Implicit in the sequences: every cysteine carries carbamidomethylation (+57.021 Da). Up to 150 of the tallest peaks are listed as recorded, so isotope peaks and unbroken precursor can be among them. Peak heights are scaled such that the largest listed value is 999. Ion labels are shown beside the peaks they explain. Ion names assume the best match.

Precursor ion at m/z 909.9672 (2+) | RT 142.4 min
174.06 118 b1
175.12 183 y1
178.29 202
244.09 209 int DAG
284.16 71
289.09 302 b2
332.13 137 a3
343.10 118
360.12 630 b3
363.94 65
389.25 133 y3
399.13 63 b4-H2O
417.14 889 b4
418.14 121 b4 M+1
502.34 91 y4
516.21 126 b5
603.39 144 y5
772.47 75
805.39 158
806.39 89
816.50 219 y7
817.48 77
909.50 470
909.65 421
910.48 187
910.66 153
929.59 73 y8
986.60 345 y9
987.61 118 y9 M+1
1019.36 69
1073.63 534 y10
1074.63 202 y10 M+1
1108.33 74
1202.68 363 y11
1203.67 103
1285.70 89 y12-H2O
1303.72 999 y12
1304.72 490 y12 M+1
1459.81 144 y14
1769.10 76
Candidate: [Acetyl]-MDAGVTESGLNVTLTIR, secure
Modified residues: acetylation on the N-terminus | Elemental formula: C76H131N21O28S | Cleavages seen: 14 of 16 | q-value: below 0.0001 | Organism: Homo sapiens | Neutral mass: 1817.920 Da

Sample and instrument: The sample was prepared from Homo sapiens. Recorded for this sample: strain: OSU-CLL; material: cells; treatment: alkyne-tagged analog 19; time: 2 h; extract: click-chemistry biotin azide streptavidin pull-down, tryptic digest. Protease: trypsin. Precursors were fragmented using HCD; instrument: Orbitrap Fusion Lumos.